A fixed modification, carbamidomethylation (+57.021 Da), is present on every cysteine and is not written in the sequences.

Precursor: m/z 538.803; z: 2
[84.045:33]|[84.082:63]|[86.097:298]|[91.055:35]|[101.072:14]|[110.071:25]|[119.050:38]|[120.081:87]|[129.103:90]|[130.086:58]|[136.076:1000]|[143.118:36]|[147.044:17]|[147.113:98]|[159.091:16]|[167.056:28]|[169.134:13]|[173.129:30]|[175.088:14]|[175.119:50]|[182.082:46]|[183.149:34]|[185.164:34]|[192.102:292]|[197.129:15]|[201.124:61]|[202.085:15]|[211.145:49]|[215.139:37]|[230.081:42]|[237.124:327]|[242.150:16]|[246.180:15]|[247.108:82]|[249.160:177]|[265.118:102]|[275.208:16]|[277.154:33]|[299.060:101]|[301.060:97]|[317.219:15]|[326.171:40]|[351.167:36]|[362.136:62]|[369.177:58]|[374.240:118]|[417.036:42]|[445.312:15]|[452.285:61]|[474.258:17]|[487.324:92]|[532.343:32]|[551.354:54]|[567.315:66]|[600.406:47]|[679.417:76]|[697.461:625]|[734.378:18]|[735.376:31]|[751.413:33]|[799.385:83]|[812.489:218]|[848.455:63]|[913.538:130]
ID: YTDPLLGAVK, 99%
Calculated mass: 1075.5914 Da | Intensity explained: 65% | Backbone bonds with an ion: 9 of 9 | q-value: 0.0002 | Source protein: Amino acid permease/ SLC12A domain-containing protein (SMACR_09323, A0A8S8ZNY9) | Taxon: Sordaria macrospora | Residues whose order the peaks leave open: none
Explained peaks: 84.08 [immonium K-NH3] | 86.10 [immonium L/I] | 129.10 [y1-H2O] | 130.09 [y1-NH3] | 136.08 [immonium Y] | 147.11 [y1] | 183.15 [internal PL-CO] | 211.15 [internal PL] | 237.12 [a2] | 242.15 [internal LGA] | 246.18 [y2] | 247.11 [b2-H2O] | 265.12 [b2] | 317.22 [y3] | 326.17 [internal DPL] | 362.14 [b3-H2O] | 374.24 [y4] | 452.29 [internal PLLGA] | 487.32 [y5] | 551.35 [internal PLLGAV] | 600.41 [y6] | 697.46 [y7] | 812.49 [y8] | 913.54 [y9]

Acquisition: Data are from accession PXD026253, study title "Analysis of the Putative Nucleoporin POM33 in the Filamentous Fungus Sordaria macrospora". Source organism: Sordaria macrospora. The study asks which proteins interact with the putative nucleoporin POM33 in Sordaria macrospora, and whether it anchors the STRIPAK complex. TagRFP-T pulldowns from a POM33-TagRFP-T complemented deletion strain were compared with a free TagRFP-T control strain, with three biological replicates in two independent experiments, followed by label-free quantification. The sample: material: mycelium; medium: biomalt maize medium (BMM), liquid; time: 3 days growth; extract: anti-TagRFP-T pulldown, in-gel tryptic digest. The protein sample was treated with trypsin for digestion. The experiment used Q Exactive HF as its mass spectrometer. Charge deconvolution was applied to those fragments whose charge was readable.